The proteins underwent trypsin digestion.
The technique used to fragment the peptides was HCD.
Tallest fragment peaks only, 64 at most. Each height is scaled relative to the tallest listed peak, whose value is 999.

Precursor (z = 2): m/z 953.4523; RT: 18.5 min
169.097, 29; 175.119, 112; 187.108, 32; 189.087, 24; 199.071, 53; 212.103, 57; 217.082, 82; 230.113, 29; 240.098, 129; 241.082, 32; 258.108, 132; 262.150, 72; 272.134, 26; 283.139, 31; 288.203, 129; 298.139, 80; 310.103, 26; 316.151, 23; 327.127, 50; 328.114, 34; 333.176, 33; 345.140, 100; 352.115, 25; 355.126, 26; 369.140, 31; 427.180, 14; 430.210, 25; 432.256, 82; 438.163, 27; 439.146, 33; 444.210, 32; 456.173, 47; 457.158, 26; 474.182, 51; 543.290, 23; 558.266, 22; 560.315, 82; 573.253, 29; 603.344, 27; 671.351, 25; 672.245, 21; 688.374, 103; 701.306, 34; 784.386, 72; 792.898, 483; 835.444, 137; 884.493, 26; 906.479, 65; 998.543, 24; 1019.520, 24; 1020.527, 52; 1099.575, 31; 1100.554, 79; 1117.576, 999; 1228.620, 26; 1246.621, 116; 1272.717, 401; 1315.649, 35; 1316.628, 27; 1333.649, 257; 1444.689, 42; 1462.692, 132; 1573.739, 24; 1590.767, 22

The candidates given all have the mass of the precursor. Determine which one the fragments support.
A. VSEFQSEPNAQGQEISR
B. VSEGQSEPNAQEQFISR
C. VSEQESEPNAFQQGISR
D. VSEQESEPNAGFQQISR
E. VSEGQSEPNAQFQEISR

C (VSEQESEPNAFQQGISR). The b and y ions that match come to 6 for A, 5 for B, 16 for C, 14 for D and 5 for E.

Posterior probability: 0.99
Marked peaks: 169.097 b2-H2O+, 175.119 y1+, 187.108 b2+, 189.087 int SE-CO, 199.071 int SE-H2O, 212.103 int PN, 217.082 int SE, 230.113 int EQ-CO, 240.098 int EQ-H2O, 258.108 int EQ, 262.150 y2+, 283.139 int PNA, 298.139 b3-H2O+, 316.151 b3+, 327.127 int SEQ-H2O, 345.140 int SEQ, 427.180 b4-NH3+, 430.210 int PNAF, 432.256 y4+, 444.210 b4+, 474.182 int SEQE, 543.290 y5-NH3+, 558.266 int PNAFQ, 560.315 y5+, 573.253 b5+, 671.351 y6-NH3+, 688.374 y6+, 835.444 y7+, 906.479 y8+, 1020.527 y9+, 1099.575 y10-H2O+, 1100.554 y10-NH3+, 1117.576 y10+, 1246.621 y11+, 1315.649 y12-H2O+, 1316.628 y12-NH3+, 1333.649 y12+, 1444.689 y13-H2O+, 1462.692 y13+, 1573.739 y14-NH3+